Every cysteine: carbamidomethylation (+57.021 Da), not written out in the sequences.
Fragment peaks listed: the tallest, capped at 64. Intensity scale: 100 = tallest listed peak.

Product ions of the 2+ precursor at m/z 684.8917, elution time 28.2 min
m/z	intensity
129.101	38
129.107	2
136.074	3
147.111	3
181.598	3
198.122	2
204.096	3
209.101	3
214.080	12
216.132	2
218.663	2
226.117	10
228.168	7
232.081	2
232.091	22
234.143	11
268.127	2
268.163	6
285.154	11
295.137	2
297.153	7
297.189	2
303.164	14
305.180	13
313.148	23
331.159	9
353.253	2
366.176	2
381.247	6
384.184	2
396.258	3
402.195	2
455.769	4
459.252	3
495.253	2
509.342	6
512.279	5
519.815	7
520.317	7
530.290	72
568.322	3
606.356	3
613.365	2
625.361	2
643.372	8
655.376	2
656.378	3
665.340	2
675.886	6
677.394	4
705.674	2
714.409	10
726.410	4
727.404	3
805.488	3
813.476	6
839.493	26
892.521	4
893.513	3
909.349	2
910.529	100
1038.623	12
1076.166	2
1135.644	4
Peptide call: SGSVKPVALPQASK [99%]
Formula: C60H105N17O19
Precursor mass error: -6.1 ppm
Intensity explained: 88%
Bonds covered: 10 of 13
Species: Mus musculus
Annotation: 129.101 = y(1)-H2O; 147.111 = y(1); 198.122 = int. PQ-CO; 204.096 = a(3); 214.080 = b(3)-H2O; 216.132 = y(2)-H2O; 226.117 = int. PQ; 228.168 = int. VK; 232.091 = b(3); 234.143 = y(2); 268.163 = int. PVA; 297.153 = int. PQA; 303.164 = a(4); 305.180 = y(3); 313.148 = b(4)-H2O; 331.159 = b(4); 381.247 = int. PVAL; 384.184 = int. PQAS; 396.258 = int. KPVA; 455.769 = y(9)²⁺; 459.252 = b(5); 512.279 = y(5)-H2O; 519.815 = y(10)²⁺; 520.317 = y(10)²⁺ isotope; 530.290 = y(5); 568.322 = b(12)²⁺; 606.356 = int. PVALPQ; 625.361 = y(6)-H2O; 643.372 = y(6); 655.376 = b(7); 675.886 = precursor-H2O²⁺; 714.409 = y(7); 726.410 = b(8); 813.476 = y(8); 839.493 = b(9); 892.521 = y(9)-H2O; 910.529 = y(9); 1038.623 = y(10); 1135.644 = b(12)

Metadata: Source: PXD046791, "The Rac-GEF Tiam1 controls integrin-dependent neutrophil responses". Species: Mus musculus. Experimental condition: material: neutrophils; treatment: fMLP; bait GST-Rac1-G15A; extract: GST-Rac1-G15A pull-down, high-pH reversed-phase fractions. Proteins were subjected to digestion with trypsin. Acquisition: HCD on Orbitrap Fusion Lumos.